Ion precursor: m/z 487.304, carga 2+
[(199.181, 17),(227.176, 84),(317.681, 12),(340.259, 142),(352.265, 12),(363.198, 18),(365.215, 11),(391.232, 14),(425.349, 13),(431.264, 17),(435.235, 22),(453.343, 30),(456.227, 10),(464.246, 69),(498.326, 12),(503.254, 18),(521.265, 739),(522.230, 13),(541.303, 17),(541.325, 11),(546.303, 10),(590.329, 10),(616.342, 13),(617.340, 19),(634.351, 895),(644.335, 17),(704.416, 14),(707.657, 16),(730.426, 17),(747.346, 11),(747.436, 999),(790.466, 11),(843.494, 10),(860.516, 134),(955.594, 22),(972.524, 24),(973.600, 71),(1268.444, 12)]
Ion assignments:
- a2, 199.181
- b2, 227.176
- y6(2+), 317.681
- b3, 340.259
- y3, 363.198
- y7-H2O(2+), 365.215
- a4, 425.349
- b4, 453.343
- y4, 464.246
- y5-H2O, 503.254
- y5, 521.265
- y6-H2O, 616.342
- y6, 634.351
- y7, 747.436
- y8-NH3, 843.494
- y8, 860.516
- prec, 973.600
Matches:
#1 LLIIGTTSR - 0.99
Mods: none
Molecular formula: C43H80N12O13
Intensity explained: 91%
Backbone bonds with an ion: 6 of 8
Taxon: Mus musculus
Order taken from the database: T7-R9

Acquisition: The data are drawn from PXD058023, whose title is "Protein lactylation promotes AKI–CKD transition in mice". The sample comes from Mus musculus. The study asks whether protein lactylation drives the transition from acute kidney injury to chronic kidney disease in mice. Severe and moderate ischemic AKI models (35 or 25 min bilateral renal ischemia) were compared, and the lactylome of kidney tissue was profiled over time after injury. The protease here was trypsin. What were the spectra measured on? timsTOF Pro. These are deconvoluted peaks, so an ion of higher charge, the precursor included, can appear at its 1+ m/z.